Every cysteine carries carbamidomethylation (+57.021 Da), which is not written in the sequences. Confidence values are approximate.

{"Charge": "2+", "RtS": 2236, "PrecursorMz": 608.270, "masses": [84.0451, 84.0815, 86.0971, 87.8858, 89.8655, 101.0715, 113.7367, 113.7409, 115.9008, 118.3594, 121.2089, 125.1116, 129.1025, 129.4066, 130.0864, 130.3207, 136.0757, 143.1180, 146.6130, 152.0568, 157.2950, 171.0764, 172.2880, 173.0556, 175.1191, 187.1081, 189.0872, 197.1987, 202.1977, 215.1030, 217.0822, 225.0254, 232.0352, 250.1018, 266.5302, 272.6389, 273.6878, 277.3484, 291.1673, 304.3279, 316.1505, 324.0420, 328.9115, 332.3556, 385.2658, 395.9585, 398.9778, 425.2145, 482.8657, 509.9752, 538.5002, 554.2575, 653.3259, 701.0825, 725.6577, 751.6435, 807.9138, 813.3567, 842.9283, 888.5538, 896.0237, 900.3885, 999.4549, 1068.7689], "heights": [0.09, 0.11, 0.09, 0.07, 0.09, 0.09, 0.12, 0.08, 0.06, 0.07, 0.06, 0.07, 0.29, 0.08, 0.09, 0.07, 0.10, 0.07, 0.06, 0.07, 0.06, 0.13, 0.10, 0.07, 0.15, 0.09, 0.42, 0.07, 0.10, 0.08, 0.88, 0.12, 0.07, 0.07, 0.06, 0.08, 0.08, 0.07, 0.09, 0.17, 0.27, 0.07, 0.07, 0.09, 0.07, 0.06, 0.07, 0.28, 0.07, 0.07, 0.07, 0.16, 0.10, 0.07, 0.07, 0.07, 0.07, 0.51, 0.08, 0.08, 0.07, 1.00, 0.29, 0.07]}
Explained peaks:
175.12: y1
425.21: y3
554.26: y4
653.33: y5
813.36: y6
900.39: y7
999.45: y8
217.08: b2
316.15: b3
189.09: a2
187.11: internal-VS
215.10: internal-DV
84.05: immonium E-H2O
136.08: immonium Y
Candidate: TDVSCVEYSR
Probability correct: 99%
Formula: C49H78N14O20S
Explained intensity: 51%
Cleavages seen: 7 of 9
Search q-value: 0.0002
Neutral mass: 1214.525 Da

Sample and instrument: Proteolysis was carried out with trypsin. The mass spectrometer was Q Exactive.